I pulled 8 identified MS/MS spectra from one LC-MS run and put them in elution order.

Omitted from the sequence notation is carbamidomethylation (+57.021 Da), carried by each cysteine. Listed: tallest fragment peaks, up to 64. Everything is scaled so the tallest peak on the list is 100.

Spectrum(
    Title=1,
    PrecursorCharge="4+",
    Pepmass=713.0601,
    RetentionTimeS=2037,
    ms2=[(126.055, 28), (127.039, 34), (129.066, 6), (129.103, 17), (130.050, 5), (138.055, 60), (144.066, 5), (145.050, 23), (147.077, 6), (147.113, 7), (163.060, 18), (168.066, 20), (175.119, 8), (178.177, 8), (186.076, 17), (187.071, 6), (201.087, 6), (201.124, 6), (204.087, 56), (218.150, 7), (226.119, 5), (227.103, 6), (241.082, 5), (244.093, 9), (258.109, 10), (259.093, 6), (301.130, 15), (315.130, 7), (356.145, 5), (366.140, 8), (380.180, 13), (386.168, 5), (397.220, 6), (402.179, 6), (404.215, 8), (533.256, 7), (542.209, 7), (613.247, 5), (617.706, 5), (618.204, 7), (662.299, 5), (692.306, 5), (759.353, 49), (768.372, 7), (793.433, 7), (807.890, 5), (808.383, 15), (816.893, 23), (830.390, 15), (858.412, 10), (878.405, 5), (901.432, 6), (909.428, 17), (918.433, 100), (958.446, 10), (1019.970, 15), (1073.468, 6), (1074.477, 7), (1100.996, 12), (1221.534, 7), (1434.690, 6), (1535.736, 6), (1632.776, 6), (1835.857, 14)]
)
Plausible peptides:
  YHTHEN[+1216.4229]GTLEIYR | high
Modified residues: an N-glycan of composition HexNAc2Hex5 on N6 | Calculated monoisotopic mass: 2848.1921 Da | Source protein: Neural cell adhesion molecule L1-like protein (Chl1, P70232)
Labelled peaks: 138.055 = oxonium HexNAc fragment | 144.066 = oxonium HexNAc fragment | 168.066 = oxonium HexNAc-2H2O | 175.119 = y1 | 186.076 = oxonium HexNAc-H2O | 204.087 = oxonium HexNAc | 244.093 = EN internal | 301.130 = b2 | 366.140 = oxonium HexHexNAc | 402.179 = b3 | 816.893 = Y0^2 | 918.433 = Y1^2 | 1019.970 = Y2^2 | 1100.996 = Y3^2 | 1632.776 = Y0 | 1835.857 = Y1

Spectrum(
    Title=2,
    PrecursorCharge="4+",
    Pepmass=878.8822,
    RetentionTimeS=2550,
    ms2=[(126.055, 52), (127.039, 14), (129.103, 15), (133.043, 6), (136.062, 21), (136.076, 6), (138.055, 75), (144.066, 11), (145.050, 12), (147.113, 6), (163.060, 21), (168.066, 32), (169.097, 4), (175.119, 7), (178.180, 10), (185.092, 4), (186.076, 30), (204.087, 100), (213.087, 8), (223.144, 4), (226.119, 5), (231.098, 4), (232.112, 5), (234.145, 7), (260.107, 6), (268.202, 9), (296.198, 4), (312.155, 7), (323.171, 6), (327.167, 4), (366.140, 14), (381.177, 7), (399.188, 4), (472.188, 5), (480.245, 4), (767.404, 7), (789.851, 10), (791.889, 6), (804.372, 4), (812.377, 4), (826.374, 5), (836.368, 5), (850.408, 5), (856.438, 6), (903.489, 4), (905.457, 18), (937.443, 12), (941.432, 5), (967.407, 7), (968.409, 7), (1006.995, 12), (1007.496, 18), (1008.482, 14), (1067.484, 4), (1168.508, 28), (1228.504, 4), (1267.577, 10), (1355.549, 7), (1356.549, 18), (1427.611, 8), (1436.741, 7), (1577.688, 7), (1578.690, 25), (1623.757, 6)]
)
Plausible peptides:
  NISGVVLADHSGSFHNR plus an N-glycan near 1703 Da; its composition is open | high
Labelled peaks: 138.055 = oxonium HexNAc fragment | 144.066 = oxonium HexNAc fragment | 168.066 = oxonium HexNAc-2H2O | 175.119 = y1 | 186.076 = oxonium HexNAc-H2O | 204.087 = oxonium HexNAc | 366.140 = oxonium HexHexNAc | 480.245 = y13^3 | 791.889 = y15^2 | 804.372 = y7 | 905.457 = Y0^2 | 941.432 = y8 | 1006.995 = Y1^2 | 1007.496 = Y1^2 iso1

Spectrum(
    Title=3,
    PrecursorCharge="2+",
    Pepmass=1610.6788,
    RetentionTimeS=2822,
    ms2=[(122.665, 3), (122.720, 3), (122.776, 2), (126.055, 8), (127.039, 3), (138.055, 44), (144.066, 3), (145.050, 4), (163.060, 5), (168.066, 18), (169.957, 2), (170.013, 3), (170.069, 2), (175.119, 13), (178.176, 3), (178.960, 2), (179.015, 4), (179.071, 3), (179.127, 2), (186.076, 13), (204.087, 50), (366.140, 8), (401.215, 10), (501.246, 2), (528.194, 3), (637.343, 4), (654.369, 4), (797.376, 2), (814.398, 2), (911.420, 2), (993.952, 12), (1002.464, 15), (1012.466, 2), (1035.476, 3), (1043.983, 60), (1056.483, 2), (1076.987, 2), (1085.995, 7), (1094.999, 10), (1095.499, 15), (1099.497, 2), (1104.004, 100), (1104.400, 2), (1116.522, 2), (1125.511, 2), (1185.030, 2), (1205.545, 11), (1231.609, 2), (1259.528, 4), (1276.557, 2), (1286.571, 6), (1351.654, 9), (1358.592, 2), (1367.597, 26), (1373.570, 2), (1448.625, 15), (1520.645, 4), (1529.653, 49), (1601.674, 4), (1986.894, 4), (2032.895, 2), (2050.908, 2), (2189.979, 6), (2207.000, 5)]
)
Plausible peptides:
  GGSLWLN[+1216.4229]CSTNCPRPER | high
Modified residues: an N-glycan of composition HexNAc2Hex5 on N7 | Calculated monoisotopic mass: 3219.3330 Da
Labelled peaks: 138.055 = oxonium HexNAc fragment | 144.066 = oxonium HexNAc fragment | 168.066 = oxonium HexNAc-2H2O | 175.119 = y1 | 186.076 = oxonium HexNAc-H2O | 204.087 = oxonium HexNAc | 366.140 = oxonium HexHexNAc | 401.215 = y3 | 501.246 = b5 | 528.194 = oxonium Hex2HexNAc | 637.343 = y5-NH3 | 654.369 = y5 | 797.376 = y6-NH3 | 814.398 = y6 | 911.420 = y7-NH3 | 1002.464 = Y0^2 | 1012.466 = y8-NH3 | 1099.497 = y9-NH3 | 1104.004 = Y1^2 | 1116.522 = y9 | 1205.545 = Y2^2 | 1259.528 = y10-NH3 | 1276.557 = y10 | 1286.571 = Y3^2 | 1367.597 = Y4^2 | 1373.570 = y11-NH3 | 1448.625 = Y5^2 | 2207.000 = Y1

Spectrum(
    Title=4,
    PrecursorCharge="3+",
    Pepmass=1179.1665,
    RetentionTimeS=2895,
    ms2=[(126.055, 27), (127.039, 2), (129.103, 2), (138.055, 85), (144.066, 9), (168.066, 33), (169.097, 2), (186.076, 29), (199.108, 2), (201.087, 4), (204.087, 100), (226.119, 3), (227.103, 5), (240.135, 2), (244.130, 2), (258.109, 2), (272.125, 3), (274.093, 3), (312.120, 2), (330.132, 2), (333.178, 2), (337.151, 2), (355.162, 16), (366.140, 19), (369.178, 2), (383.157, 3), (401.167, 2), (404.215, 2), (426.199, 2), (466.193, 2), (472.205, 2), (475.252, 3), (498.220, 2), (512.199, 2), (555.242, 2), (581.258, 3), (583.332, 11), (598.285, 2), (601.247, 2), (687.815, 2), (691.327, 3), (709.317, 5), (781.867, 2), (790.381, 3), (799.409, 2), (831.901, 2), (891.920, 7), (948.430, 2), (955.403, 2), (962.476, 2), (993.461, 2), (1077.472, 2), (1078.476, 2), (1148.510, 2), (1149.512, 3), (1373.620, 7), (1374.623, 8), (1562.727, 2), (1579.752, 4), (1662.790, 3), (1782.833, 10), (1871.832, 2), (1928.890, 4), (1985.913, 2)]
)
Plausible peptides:
  IQDFNYTDHTLGR with an N-glycan of about 1956 Da, composition not settled | high
Labelled peaks: 138.055 = oxonium HexNAc fragment | 144.066 = oxonium HexNAc fragment | 168.066 = oxonium HexNAc-2H2O | 186.076 = oxonium HexNAc-H2O | 204.087 = oxonium HexNAc | 366.140 = oxonium HexHexNAc | 512.199 = oxonium HexHexNAcFuc | 583.332 = y5 | 790.381 = Y0^2 | 799.409 = y7 | 891.920 = Y1^2 | 962.476 = y8 | 993.461 = Y2^2 | 1579.752 = Y0 | 1782.833 = Y1 | 1928.890 = Y1+Fuc | 1985.913 = Y2

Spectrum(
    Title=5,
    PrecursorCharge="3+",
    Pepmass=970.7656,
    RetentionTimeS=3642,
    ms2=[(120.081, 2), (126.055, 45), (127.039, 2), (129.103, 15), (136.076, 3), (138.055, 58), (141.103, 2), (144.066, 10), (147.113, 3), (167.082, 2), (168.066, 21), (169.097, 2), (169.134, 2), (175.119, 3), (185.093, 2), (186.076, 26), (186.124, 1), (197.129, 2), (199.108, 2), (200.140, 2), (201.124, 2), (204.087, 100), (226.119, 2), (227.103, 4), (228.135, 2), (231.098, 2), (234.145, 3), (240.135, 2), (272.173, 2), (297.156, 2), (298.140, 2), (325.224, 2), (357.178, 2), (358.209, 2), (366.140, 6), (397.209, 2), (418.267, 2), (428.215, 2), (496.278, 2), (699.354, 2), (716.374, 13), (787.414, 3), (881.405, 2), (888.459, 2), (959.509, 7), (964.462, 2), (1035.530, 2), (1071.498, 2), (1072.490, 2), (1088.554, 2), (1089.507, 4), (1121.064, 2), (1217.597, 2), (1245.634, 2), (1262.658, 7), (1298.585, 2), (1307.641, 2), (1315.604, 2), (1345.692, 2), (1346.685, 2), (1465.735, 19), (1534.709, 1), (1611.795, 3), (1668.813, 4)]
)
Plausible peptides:
  IN[+1647.6132]FTAPFNPNK | high
Modified residues: an N-glycan of composition HexNAc5Hex3Fuc1 on N2 | Calculated monoisotopic mass: 2909.2588 Da
Labelled peaks: 120.081 = F immonium | 129.103 = y1-H2O | 138.055 = oxonium HexNAc fragment | 141.103 = AP-CO internal | 144.066 = oxonium HexNAc fragment | 147.113 = y1 | 168.066 = oxonium HexNAc-2H2O | 169.097 = AP internal | 186.076 = oxonium HexNAc-H2O | 200.140 = a2 | 204.087 = oxonium HexNAc | 228.135 = b2 | 358.209 = y3 | 366.140 = oxonium HexHexNAc | 699.354 = y6-NH3 | 716.374 = y6 | 787.414 = y7 | 888.459 = y8 | 1035.530 = y9 | 1262.658 = Y0 | 1465.735 = Y1 | 1611.795 = Y1+Fuc | 1668.813 = Y2

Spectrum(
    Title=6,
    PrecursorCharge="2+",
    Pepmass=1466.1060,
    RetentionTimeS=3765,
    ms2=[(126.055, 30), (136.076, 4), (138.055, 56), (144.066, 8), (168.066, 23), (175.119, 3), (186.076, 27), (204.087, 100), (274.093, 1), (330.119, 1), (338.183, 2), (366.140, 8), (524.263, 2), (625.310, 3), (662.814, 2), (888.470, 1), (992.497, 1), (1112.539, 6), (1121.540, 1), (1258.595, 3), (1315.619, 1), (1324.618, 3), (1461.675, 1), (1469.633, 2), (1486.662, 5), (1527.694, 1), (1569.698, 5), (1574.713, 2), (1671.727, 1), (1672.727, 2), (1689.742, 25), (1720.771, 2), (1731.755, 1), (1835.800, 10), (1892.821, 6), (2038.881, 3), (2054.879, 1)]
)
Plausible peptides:
  DSYPDGN[+1444.5339]ITWYR | high
Modified residues: an N-glycan of composition HexNAc4Hex3Fuc1 on N7 | Calculated monoisotopic mass: 2930.1863 Da
Labelled peaks: 136.076 = Y immonium | 138.055 = oxonium HexNAc fragment | 144.066 = oxonium HexNAc fragment | 168.066 = oxonium HexNAc-2H2O | 175.119 = y1 | 186.076 = oxonium HexNAc-H2O | 204.087 = oxonium HexNAc | 338.183 = y2 | 366.140 = oxonium HexHexNAc | 524.263 = y3 | 625.310 = y4 | 1121.540 = y9 | 1486.662 = Y0 | 1689.742 = Y1 | 1835.800 = Y1+Fuc | 1892.821 = Y2 | 2038.881 = Y2+Fuc | 2054.879 = Y3

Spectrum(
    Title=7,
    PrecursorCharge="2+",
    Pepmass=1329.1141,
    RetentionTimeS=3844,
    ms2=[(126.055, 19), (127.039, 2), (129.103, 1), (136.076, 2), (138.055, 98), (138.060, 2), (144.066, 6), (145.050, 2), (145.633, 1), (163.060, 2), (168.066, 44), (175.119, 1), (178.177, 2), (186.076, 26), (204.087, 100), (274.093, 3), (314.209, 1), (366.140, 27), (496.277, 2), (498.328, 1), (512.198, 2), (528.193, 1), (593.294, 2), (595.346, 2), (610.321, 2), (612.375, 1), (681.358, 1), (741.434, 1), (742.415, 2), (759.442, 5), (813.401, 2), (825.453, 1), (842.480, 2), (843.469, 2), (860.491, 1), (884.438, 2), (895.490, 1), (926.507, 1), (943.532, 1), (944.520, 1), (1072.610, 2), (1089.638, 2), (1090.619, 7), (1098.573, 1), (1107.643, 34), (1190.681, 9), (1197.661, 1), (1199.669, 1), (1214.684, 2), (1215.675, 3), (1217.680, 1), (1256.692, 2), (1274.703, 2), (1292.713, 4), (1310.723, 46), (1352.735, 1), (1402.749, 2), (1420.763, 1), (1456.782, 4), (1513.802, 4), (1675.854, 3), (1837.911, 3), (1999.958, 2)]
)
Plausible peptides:
  VLTLANFTTK, glycosylated (about 1550 Da of glycan, composition uncertain) | high
Labelled peaks: 129.103 = y1-H2O | 138.055 = oxonium HexNAc fragment | 144.066 = oxonium HexNAc fragment | 168.066 = oxonium HexNAc-2H2O | 186.076 = oxonium HexNAc-H2O | 204.087 = oxonium HexNAc | 314.209 = b3 | 366.140 = oxonium HexHexNAc | 496.277 = y4 | 498.328 = b5 | 512.198 = oxonium HexHexNAcFuc | 528.193 = oxonium Hex2HexNAc | 593.294 = y5-NH3 | 595.346 = b6-NH3 | 610.321 = y5 | 612.375 = b6 | 681.358 = y6 | 741.434 = b7-H2O | 742.415 = b7-NH3 | 759.442 = b7 | 842.480 = b8-H2O | 843.469 = b8-NH3 | 860.491 = b8 | 895.490 = y8 | 943.532 = b9-H2O | 944.520 = b9-NH3 | 1107.643 = Y0 | 1310.723 = Y1 | 1456.782 = Y1+Fuc | 1513.802 = Y2 | 1675.854 = Y3 | 1837.911 = Y4 | 1999.958 = Y5

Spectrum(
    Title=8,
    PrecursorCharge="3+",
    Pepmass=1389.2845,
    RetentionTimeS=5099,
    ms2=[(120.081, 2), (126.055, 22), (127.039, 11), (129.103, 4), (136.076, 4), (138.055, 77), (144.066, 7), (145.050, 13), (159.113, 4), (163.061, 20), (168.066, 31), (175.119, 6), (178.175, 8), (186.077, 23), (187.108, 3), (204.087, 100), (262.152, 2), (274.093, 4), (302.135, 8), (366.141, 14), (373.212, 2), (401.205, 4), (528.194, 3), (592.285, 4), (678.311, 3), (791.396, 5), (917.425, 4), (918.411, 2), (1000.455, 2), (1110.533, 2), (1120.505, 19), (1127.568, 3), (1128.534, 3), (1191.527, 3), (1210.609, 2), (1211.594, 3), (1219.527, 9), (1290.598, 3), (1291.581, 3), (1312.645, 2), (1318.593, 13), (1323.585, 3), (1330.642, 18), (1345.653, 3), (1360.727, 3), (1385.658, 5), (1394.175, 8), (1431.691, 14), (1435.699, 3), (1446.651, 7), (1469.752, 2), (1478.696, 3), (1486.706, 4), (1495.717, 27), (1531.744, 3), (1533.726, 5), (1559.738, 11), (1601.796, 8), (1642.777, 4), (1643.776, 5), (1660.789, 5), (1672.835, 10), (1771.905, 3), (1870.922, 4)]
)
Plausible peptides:
  SVDVYNIMCHVAGITPLPNNGSWSR carrying about 1379 Da of N-glycan of unsettled composition | high
Labelled peaks: 136.076 = Y immonium | 138.055 = oxonium HexNAc fragment | 144.066 = oxonium HexNAc fragment | 159.113 = a2 | 168.066 = oxonium HexNAc-2H2O | 175.119 = y1 | 186.077 = oxonium HexNAc-H2O | 187.108 = b2 | 204.087 = oxonium HexNAc | 262.152 = y2 | 302.135 = b3 | 366.141 = oxonium HexHexNAc | 373.212 = a4 | 401.205 = b4 | 528.194 = oxonium Hex2HexNAc | 592.285 = y5 | 678.311 = b6 | 791.396 = b7 | 917.425 = y8 | 1110.533 = y10-NH3 | 1127.568 = y10 | 1191.527 = a10 | 1210.609 = y11-H2O | 1211.594 = y11-NH3 | 1219.527 = b10 | 1290.598 = a11 | 1318.593 = b11 | 1394.175 = Y0^2 | 1446.651 = b13 | 1469.752 = y14 | 1495.717 = Y1^2 | 1531.744 = a14 | 1559.738 = b14 | 1642.777 = b15-H2O | 1643.776 = b15-H2O iso1 | 1660.789 = b15 | 1870.922 = b17

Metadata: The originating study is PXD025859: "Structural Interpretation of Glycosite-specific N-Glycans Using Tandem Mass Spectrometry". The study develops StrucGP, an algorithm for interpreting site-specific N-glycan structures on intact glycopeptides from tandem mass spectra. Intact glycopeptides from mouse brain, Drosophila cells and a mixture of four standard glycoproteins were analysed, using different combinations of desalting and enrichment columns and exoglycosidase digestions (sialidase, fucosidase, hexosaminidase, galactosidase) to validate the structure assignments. Sample details: organism: Mus musculus; material: brain; treatment: untreated; extract: MAX glycopeptide enrichment. Proteolysis: trypsin. Instrument and fragmentation method: Orbitrap Fusion Lumos, HCD.